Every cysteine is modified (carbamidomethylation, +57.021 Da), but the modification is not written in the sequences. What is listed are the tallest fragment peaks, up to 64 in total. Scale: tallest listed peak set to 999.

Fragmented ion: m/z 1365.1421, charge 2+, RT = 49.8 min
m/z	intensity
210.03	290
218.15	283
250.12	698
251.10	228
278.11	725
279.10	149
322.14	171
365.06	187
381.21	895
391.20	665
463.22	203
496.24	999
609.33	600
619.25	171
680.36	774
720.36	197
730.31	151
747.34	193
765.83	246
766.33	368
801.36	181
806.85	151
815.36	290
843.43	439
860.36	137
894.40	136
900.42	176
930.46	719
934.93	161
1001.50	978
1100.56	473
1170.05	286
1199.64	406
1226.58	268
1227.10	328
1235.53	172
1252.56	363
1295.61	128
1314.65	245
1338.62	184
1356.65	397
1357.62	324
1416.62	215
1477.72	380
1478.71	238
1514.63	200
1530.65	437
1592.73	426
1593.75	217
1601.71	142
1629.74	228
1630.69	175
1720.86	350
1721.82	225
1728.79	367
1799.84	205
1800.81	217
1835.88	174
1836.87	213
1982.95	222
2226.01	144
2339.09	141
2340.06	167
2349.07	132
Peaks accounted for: 218.15: y2 +AK, 381.21: y3 +Y, 496.24: y4 +D, 609.33: y5 +I, 680.36: y6 +A, 843.43: y7 +Y, 930.46: y8 +S, 1001.50: y9 +A, 1100.56: y10 +V, 1199.64: y11 +V, 1314.65: y12 +D, 1477.72: y13 +Y, 1592.73: y14 +D, 1720.86: y15 +K, 1835.88: y16 +D, 1982.95: y17 +F, 2339.09: y21, 1170.05: y21++, 1226.58: y22++ +I, 278.11: b2 +NY, 391.20: b3 +I, 747.34: b7, 894.40: b8 +F, 1252.56: b11 +DKD, 1530.65: b13 +YD, 765.83: b13++, 1629.74: b14 +V, 815.36: b14++, 1728.79: b15 +V, 1799.84: b16 +A, 900.42: b16++, 2349.07: b21, 730.31: b7-NH3, 1235.53: b11-NH3, 806.85: b14-NH3++, 934.93: b17-H2O++, 250.12: a2, 251.10: internal SY, 279.10: internal DY, 322.14: internal ASY, 463.22: internal YAID, 766.33: b13++ isotope, 1836.87: y16 isotope
Likeliest peptide: NYINGGQFDKDYDVVASYAIDYAK (99%)
Modified residues: none
Chemical formula: C124H177N29O41
Matched intensity: 78%
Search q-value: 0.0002

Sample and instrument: The specimen is from Arabidopsis thaliana. Recorded for this sample: strain: Col-0; material: seedlings; time: 2 weeks old. Protease: trypsin. Acquisition: HCD on Q Exactive.